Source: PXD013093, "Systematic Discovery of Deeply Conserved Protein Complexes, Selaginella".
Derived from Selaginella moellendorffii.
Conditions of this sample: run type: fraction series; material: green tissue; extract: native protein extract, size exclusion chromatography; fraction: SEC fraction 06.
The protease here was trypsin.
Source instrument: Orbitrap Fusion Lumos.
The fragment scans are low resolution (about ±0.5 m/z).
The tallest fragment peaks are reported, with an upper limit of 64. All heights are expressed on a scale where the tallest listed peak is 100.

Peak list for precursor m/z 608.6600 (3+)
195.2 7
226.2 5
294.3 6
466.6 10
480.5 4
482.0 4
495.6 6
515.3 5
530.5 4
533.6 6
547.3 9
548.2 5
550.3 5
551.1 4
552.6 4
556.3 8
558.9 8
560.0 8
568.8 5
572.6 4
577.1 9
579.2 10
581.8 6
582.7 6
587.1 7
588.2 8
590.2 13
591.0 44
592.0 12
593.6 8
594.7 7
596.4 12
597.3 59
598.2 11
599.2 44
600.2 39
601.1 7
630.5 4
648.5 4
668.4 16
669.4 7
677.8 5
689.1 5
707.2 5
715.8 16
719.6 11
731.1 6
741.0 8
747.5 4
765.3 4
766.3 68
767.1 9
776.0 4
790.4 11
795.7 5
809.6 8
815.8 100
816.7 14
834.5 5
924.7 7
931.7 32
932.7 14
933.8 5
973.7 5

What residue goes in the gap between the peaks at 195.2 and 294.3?
Gap: 99.1 | Match: valine (V) | Residue mass: 99.1

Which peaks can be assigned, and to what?
y8: 834.5
y9: 931.7
y9^2: 466.6
y10^2: 530.5
y14^2: 715.8
y15^2: 766.3
y16^2: 815.8
b2: 195.2
b3: 294.3
b6: 597.3
b7: 668.4
b8: 765.3
b16^2: 790.4
b8-H2O: 747.5
b6 13C: 598.2
b7 13C: 669.4
y9 13C: 932.7

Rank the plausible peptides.
#1 GHVTSDAPKPGTPAYVVK - almost certain, 99%

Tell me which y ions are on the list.
y8, y9, y10, y14, y15 and y16.

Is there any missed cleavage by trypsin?
None were missed.